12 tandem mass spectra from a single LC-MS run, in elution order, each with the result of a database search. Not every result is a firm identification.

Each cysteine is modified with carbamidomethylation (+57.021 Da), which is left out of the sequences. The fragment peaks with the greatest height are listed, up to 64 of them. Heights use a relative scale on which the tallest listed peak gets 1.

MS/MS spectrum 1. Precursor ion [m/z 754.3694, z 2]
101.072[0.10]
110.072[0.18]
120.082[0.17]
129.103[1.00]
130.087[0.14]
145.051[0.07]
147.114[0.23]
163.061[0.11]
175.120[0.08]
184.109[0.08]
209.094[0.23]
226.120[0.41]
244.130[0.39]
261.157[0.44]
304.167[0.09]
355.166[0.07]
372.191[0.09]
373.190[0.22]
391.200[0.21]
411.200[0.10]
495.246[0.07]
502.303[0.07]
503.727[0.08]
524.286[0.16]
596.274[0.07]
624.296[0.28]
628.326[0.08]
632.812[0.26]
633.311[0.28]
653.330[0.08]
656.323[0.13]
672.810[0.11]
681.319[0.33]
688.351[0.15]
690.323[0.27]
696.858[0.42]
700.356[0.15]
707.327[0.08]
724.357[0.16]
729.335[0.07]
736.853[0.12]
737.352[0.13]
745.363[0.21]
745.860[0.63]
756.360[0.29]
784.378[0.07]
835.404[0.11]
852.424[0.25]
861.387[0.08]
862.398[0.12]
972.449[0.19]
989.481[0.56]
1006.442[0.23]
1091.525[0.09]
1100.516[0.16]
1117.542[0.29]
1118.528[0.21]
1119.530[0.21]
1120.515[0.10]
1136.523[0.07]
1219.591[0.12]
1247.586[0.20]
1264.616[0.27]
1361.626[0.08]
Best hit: DKFQHQAELQNK + a sodium ion in place of a proton (+21.982 Da) (site open)
Conf.: 90%
Other possibilities: none
Peaks accounted for: 129.103 -> y1-18, 745.860 -> precursor-17^2, 989.481 -> y8, 261.157 -> y2, 696.858 -> y11^2, 226.120 -> b2-18, 244.130 -> b2, 681.319 -> b11^2, 1117.542 -> y9, 633.311 -> y10^2 iso1, 624.296 -> b10^2, 1264.616 -> y10, 632.812 -> y10^2, 852.424 -> y7, 147.114 -> y1, 1006.442 -> b8, 373.190 -> b3-18, 1119.530 -> b9, 391.200 -> b3, 745.363 -> precursor-18^2, 1247.586 -> b10, 972.449 -> y8-17, 110.072 -> imm H, 120.082 -> imm F, 1100.516 -> y9-17, 688.351 -> y11-17^2, 130.087 -> y1-17, 656.323 -> b5, 1219.591 -> a10, 672.810 -> b11-17^2, 835.404 -> y7-17, 101.072 -> imm Q, 1091.525 -> a9, 372.191 -> y3-17, 653.330 -> y5, 1361.626 -> b11, 628.326 -> a5, 503.727 -> b8^2, 502.303 -> y4, 495.246 -> y8^2, 784.378 -> b6

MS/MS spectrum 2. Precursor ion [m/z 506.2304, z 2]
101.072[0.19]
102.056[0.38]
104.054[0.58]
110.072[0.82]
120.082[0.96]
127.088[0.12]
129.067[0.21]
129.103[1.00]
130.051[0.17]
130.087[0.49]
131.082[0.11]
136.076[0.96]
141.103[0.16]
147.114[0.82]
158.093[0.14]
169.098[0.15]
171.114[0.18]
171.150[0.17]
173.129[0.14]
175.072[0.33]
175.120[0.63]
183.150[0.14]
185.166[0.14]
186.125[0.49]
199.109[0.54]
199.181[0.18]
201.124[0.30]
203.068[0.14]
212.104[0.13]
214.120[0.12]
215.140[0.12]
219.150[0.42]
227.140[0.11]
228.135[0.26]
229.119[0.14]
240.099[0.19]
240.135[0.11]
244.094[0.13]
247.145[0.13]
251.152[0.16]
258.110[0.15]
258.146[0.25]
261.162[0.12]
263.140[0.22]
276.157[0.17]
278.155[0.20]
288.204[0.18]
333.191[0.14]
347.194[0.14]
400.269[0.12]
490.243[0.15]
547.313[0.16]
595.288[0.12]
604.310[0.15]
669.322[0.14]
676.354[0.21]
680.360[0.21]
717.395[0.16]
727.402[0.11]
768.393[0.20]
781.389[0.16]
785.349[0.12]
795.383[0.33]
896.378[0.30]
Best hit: DSMESLAEK at M+2
Conf.: 90%
Other possibilities: none
Bond coverage: 6 of 8
Peaks accounted for: 129.103 -> y1-18, 147.114 -> y1, 104.054 -> imm M, 130.087 -> y1-17, 102.056 -> imm E, 175.072 -> a2, 258.146 -> y2-18, 676.354 -> y6, 276.157 -> y2, 547.313 -> y5, 203.068 -> b2, 347.194 -> y3

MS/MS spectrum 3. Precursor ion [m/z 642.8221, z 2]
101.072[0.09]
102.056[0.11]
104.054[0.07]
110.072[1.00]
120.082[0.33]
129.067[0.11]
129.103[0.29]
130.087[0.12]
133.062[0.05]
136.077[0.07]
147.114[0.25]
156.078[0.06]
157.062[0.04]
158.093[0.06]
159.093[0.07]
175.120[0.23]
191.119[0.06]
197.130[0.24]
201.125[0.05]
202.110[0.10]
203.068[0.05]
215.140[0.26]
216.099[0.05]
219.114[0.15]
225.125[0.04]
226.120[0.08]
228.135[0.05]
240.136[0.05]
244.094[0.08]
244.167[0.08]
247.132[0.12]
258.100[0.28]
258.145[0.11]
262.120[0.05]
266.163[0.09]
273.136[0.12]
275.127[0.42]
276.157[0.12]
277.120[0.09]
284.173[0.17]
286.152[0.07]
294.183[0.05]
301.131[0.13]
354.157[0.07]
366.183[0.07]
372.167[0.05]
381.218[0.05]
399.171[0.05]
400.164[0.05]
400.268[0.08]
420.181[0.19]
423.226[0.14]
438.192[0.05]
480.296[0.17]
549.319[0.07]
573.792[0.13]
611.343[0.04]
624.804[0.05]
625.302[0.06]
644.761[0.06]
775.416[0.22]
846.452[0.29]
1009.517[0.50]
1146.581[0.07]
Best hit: HHYAPEFLNR at M+1
Conf.: 99%
Other possibilities: none
Bond coverage: 6 of 9
Peaks accounted for: 110.072 -> imm H, 1009.517 -> y8, 275.127 -> b2, 120.082 -> imm F, 846.452 -> y7, 175.120 -> y1, 775.416 -> y6, 420.181 -> b3-18, 301.131 -> int HY, 573.792 -> y9^2, 247.132 -> a2, 273.136 -> int HY-28, 102.056 -> imm E, 277.120 -> int EF, 1146.581 -> y9, 136.077 -> imm Y, 549.319 -> y4, 158.093 -> y1-17, 228.135 -> int LN, 372.167 -> int HYA, 438.192 -> b3

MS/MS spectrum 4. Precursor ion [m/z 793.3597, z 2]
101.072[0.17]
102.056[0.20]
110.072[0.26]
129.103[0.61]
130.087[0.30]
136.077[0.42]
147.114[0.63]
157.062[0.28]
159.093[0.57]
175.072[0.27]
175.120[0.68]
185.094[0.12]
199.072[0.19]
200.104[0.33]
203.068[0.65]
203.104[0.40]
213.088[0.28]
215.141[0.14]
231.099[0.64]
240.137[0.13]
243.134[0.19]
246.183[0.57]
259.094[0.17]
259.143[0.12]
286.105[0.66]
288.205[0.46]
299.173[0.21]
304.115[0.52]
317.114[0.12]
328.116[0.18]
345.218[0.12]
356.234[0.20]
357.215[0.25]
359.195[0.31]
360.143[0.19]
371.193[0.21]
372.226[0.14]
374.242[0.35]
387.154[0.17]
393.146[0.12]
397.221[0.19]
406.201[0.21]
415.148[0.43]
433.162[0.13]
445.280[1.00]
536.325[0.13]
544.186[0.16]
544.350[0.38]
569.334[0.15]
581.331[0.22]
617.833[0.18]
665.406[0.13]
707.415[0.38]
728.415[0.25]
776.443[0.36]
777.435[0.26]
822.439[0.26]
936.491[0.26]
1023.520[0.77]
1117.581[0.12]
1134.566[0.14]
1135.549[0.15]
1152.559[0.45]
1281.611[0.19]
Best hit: SDTEESNDYVAQVK at M+1
Conf.: 99%
Other possibilities: none
Bond coverage: 12 of 13
Peaks accounted for: 445.280 -> y4, 1023.520 -> y9, 286.105 -> b3-18, 203.068 -> b2, 231.099 -> int TE, 147.114 -> y1, 129.103 -> y1-18, 246.183 -> y2, 304.115 -> b3, 1152.559 -> y10, 415.148 -> b4-18, 136.077 -> imm Y, 203.104 -> int TE-28, 707.415 -> y6, 544.350 -> y5, 374.242 -> y3, 200.104 -> int AQ, 130.087 -> y1-17, 213.088 -> int TE-18, 175.072 -> a2, 936.491 -> y8, 822.439 -> y7, 357.215 -> y3-17, 299.173 -> int VAQ, 102.056 -> imm E, 356.234 -> y3-18, 360.143 -> int TEE, 1281.611 -> y11, 101.072 -> imm Q, 259.094 -> int EE, 544.186 -> b5-18, 1135.549 -> y10-17, 433.162 -> b4, 393.146 -> int NDY, 317.114 -> int SND

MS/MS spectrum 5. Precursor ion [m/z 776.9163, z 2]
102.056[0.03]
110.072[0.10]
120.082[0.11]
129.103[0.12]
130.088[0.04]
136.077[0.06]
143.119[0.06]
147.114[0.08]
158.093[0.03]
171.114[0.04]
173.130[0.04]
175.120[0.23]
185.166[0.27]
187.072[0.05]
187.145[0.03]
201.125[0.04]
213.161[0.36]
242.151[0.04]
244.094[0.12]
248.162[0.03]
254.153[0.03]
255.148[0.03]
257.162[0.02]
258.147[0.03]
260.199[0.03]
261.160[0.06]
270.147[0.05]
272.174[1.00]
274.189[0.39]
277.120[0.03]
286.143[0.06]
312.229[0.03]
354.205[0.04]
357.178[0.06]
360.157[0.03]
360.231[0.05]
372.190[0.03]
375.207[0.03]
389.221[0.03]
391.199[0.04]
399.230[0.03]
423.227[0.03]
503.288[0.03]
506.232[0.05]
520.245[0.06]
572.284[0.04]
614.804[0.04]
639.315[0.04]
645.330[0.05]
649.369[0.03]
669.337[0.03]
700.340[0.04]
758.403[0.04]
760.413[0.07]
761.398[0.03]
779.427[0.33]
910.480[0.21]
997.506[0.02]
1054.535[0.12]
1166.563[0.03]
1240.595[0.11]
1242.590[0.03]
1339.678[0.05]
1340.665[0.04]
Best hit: VLVGEGSPIQANDPR at M+1
Conf.: 99%
Other possibilities: none
Bond coverage: 9 of 14
Peaks accounted for: 272.174 -> y2, 213.161 -> b2, 185.166 -> a2, 175.120 -> y1, 910.480 -> y8, 244.094 -> int GEG, 1054.535 -> y10, 1240.595 -> y12, 286.143 -> int VGE, 1339.678 -> y13, 187.072 -> int GE, 700.340 -> y6, 572.284 -> y5, 242.151 -> int IQ, 639.315 -> int PIQAND, 1166.563 -> y11-17, 255.148 -> y2-17, 102.056 -> imm E, 312.229 -> b3, 158.093 -> y1-17, 997.506 -> y9

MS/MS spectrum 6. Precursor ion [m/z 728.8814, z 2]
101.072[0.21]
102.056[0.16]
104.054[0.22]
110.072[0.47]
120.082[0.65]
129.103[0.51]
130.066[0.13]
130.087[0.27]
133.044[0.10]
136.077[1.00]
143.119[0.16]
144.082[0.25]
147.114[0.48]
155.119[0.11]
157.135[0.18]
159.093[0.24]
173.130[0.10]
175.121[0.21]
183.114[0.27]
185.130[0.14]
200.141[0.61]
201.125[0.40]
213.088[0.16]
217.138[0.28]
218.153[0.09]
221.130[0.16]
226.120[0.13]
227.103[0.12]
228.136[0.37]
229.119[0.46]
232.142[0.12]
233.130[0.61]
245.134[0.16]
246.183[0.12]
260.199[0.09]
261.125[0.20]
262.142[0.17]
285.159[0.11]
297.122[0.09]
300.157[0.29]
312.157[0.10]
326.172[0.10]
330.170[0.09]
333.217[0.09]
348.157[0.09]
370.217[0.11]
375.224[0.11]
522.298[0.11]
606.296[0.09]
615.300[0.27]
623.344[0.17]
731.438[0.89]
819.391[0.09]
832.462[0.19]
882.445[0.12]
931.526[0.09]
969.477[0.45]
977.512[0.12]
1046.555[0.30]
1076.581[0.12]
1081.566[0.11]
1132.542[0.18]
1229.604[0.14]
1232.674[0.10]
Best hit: NLFTSNESIGFVK at M+1
Conf.: 40%
Other possibilities: something else (60%)
Peaks accounted for: 120.082 -> imm F, 200.141 -> a2, 129.103 -> y1-18, 147.114 -> y1, 228.136 -> b2, 130.087 -> y1-17, 102.056 -> imm E, 246.183 -> y2, 1081.566 -> y10, 606.296 -> y11-17^2

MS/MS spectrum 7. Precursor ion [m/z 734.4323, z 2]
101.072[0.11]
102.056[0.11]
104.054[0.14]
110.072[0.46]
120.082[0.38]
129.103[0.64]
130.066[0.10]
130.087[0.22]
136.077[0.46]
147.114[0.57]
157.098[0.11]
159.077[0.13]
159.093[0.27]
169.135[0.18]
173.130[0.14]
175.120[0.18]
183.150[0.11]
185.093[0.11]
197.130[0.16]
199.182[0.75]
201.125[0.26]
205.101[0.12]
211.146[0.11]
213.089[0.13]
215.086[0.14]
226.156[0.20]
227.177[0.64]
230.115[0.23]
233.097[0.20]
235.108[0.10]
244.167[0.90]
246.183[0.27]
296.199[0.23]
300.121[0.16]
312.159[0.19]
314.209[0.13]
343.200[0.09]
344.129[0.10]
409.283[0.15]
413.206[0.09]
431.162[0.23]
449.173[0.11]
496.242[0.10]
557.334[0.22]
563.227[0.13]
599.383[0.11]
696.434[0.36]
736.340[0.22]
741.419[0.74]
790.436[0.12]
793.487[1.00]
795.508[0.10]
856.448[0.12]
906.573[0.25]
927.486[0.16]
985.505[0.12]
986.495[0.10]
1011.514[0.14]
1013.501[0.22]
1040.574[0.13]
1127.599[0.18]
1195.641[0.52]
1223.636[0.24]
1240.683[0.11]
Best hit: LILSLADPSPDVVK at M+1
Conf.: 99%
Other possibilities: none
Bond coverage: 9 of 13
Peaks accounted for: 199.182 -> a2, 741.419 -> y7, 227.177 -> b2, 129.103 -> y1-18, 147.114 -> y1, 246.183 -> y2, 296.199 -> int ILS-18, 130.087 -> y1-17, 557.334 -> y5, 312.159 -> int PDV, 1127.599 -> y11, 927.486 -> y9, 300.121 -> int DPS, 409.283 -> b4-18, 314.209 -> int ILS, 1040.574 -> y10, 856.448 -> y8, 1240.683 -> y12, 496.242 -> int PSPDV

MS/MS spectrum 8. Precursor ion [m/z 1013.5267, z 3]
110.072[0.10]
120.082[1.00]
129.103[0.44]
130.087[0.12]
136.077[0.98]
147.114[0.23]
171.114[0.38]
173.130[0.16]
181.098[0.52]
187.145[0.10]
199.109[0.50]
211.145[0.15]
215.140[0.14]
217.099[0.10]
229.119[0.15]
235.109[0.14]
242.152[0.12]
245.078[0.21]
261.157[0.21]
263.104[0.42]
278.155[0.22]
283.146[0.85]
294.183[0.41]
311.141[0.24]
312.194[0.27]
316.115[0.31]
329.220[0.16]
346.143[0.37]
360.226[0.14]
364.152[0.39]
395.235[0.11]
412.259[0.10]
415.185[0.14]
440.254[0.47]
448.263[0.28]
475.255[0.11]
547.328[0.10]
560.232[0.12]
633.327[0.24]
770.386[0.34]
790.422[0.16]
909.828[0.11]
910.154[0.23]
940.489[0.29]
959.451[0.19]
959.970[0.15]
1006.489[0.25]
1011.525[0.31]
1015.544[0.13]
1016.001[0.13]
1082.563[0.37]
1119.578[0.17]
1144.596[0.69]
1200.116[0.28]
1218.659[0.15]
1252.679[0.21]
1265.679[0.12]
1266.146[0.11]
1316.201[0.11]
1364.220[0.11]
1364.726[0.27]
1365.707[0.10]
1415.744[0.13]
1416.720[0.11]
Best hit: YFPTIQPTILEDGSKEVITDNEVGIMK at M+1
Conf.: 90%
Other possibilities: none
Bond coverage: 10 of 26
Peaks accounted for: 120.082 -> imm F, 136.077 -> imm Y, 283.146 -> a2, 1144.596 -> y21^2, 440.254 -> int PTIQ, 129.103 -> y1-18, 294.183 -> int PTI-18, 1200.116 -> y22-17^2, 448.263 -> y4, 312.194 -> int PTI, 1364.726 -> y25^2 iso1, 1006.489 -> y9, 311.141 -> b2, 147.114 -> y1, 278.155 -> y2, 1119.578 -> y10, 790.422 -> y7, 1218.659 -> y11, 415.185 -> int LEDG, 130.087 -> y1-17, 1364.220 -> y25^2, 547.328 -> y5

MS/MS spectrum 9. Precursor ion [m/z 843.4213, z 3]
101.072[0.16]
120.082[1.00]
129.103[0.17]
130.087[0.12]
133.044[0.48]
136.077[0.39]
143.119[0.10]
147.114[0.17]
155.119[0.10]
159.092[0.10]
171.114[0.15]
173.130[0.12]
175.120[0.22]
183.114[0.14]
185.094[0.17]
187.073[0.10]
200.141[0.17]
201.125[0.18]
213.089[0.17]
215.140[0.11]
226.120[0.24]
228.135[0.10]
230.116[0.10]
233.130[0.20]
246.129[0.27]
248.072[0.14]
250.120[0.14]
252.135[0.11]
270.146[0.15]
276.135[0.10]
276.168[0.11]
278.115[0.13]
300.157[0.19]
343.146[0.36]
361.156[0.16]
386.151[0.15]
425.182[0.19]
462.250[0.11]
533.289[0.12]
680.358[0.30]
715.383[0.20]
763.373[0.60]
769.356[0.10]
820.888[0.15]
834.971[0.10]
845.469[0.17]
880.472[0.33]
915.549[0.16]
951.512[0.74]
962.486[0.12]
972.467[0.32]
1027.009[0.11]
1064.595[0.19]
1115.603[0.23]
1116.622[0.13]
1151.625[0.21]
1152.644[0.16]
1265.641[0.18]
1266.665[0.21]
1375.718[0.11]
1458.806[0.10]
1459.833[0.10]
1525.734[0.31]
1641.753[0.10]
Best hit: ISCIEGLIDPYFDELRNENTK at M+2
Conf.: 90%
Other possibilities: none
Bond coverage: 9 of 20
Peaks accounted for: 120.082 -> imm F, 763.373 -> y12^2, 133.044 -> imm C(cam), 136.077 -> imm Y, 343.146 -> b3-18, 1525.734 -> y12, 246.129 -> y4^2, 300.157 -> int IEG, 1265.641 -> y10, 201.125 -> b2, 129.103 -> y1-18, 147.114 -> y1, 361.156 -> b3, 820.888 -> y13^2, 183.114 -> b2-18, 962.486 -> y16^2, 173.130 -> a2, 130.087 -> y1-17, 1027.009 -> y17^2

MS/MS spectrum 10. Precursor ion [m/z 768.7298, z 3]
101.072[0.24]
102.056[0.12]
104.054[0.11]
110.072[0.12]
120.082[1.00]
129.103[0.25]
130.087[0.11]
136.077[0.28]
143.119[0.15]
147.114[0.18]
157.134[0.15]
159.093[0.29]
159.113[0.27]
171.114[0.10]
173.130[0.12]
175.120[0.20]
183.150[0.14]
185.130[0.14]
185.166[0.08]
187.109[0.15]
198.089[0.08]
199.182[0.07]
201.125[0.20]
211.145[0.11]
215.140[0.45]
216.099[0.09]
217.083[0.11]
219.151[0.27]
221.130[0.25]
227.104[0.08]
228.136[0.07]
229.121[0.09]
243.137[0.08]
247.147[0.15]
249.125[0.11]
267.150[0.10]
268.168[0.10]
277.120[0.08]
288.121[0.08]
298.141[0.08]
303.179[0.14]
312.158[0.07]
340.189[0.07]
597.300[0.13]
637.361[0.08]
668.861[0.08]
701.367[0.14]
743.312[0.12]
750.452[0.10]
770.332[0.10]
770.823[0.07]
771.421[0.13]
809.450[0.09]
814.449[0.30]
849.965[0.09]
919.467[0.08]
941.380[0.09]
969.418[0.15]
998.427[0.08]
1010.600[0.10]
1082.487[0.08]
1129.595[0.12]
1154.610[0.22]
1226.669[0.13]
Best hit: VFESLVQNTMPMLWEHITK at M+1
Conf.: 35%
Other possibilities: something else (65%)
Peaks accounted for: 120.082 -> imm F, 159.093 -> imm W, 219.151 -> a2, 129.103 -> y1-18, 101.072 -> imm Q, 1154.610 -> y9, 147.114 -> y1, 247.147 -> b2, 102.056 -> imm E, 110.072 -> imm H, 104.054 -> imm M, 130.087 -> y1-17

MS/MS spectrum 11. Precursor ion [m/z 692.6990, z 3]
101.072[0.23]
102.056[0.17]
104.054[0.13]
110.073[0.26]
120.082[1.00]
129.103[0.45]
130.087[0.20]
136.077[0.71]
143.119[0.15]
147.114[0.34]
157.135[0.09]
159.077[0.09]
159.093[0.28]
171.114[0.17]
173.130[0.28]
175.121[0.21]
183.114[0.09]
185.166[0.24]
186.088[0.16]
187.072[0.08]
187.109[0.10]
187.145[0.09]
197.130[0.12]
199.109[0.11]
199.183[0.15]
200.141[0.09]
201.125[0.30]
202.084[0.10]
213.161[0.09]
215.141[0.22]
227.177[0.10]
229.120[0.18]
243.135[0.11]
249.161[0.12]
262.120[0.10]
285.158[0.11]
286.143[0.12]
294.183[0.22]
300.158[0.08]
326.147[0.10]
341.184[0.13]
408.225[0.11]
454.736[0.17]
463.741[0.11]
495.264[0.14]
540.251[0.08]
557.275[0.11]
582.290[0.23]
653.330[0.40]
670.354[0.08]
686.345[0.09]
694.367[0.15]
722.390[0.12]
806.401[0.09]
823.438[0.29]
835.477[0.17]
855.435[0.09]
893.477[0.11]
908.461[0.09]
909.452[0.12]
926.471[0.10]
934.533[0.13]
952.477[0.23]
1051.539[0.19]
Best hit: QSGIGNIANAVVEGLASSNFK
Conf.: 99%
Other possibilities: none
Bond coverage: 13 of 20; Termini: one end was not made by the enzyme
Peaks accounted for: 120.082 -> imm F, 129.103 -> y1-18, 653.330 -> y6, 147.114 -> y1, 823.438 -> y8, 952.477 -> y9, 582.290 -> y5, 101.072 -> a1, 294.183 -> y2, 130.087 -> y1-17, 1051.539 -> y10, 102.056 -> imm E, 495.264 -> y4, 909.452 -> b10-17, 286.143 -> int VEG, 557.275 -> b6, 285.158 -> int IGN, 893.477 -> y18-18^2, 408.225 -> y3, 926.471 -> b10, 806.401 -> y8-17, 855.435 -> b9, 908.461 -> b10-18, 670.354 -> b7, 300.158 -> int EGL

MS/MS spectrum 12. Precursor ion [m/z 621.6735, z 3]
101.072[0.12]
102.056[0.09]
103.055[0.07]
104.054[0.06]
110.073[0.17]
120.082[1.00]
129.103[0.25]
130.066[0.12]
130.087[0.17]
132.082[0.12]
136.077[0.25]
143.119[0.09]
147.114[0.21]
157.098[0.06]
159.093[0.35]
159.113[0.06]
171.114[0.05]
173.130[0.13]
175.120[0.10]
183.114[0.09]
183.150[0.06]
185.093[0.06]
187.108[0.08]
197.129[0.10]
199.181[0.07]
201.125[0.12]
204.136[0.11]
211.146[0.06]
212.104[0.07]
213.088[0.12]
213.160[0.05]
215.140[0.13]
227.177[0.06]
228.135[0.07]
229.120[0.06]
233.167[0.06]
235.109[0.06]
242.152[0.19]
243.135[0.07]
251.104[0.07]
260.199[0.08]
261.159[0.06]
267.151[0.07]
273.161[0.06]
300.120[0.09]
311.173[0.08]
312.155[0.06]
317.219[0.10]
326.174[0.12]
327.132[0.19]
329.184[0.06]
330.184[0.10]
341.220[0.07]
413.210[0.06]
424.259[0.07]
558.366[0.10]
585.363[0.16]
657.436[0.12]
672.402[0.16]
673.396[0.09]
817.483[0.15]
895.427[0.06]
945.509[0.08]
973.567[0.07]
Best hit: TTDTISFPNDIVGALIGK at M+1
Conf.: 85%
Other possibilities: something else (15%)
Bond coverage: 5 of 17
Peaks accounted for: 120.082 -> imm F, 129.103 -> y1-18, 147.114 -> y1, 242.152 -> int GAL, 327.132 -> int PND, 130.087 -> y1-17, 657.436 -> y7, 204.136 -> y2, 317.219 -> y3, 558.366 -> y6, 300.120 -> b3-18, 187.108 -> y2-17, 228.135 -> int VGA, 341.220 -> int IVGA, 185.093 -> b2-18, 159.113 -> y3^2

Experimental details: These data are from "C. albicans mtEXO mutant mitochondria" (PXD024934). The sample was taken from Candida albicans. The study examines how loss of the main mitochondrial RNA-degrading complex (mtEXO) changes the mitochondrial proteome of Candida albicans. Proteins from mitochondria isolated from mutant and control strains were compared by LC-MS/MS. Sample conditions: material: isolated mitochondria; extract: FASP trypsin digest. Proteins were digested with trypsin. Instrument used: LTQ Orbitrap Elite. Fragmentation used: HCD.